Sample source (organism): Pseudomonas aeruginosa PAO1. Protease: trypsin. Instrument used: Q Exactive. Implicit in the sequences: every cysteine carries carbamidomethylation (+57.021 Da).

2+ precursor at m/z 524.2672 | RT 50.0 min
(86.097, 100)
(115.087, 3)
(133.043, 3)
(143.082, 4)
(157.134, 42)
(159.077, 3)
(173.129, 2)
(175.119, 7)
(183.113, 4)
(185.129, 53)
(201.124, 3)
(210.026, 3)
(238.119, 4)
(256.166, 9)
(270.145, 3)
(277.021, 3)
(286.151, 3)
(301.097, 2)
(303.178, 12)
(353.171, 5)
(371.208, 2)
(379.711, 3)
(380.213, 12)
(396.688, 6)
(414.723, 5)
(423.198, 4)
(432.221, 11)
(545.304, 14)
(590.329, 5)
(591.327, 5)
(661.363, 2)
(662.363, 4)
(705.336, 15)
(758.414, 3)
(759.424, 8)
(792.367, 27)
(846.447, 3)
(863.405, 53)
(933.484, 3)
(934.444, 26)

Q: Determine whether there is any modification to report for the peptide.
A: Nope.

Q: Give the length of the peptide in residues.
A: Its length is 9 residues.

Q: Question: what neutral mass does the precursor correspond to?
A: The expression (m/z − 1.00728) × 2 evaluates to 1046.520 Da.

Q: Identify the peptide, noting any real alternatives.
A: IAASCLEQR
Probability: 99%

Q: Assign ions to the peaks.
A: 86.10 imm. L/I | 115.09 int AA-CO | 133.04 imm. C(cam) | 143.08 int AA | 157.13 a2 | 159.08 int AS | 175.12 y1 | 185.13 b2 | 256.17 b3 | 286.15 y2-NH3 | 303.18 y2 | 353.17 y5++ | 396.69 y6++ | 423.20 y7-H2O++ | 432.22 y3 | 545.30 y4 | 705.34 y5 | 792.37 y6 | 863.41 y7 | 934.44 y8

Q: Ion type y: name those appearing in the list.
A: y1, y2, y3, y4, y5, y6, y7 and y8.

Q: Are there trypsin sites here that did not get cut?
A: Missed sites: 0.

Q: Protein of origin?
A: PvdL (pvdL, Q9I157), residues 3730 to 3738.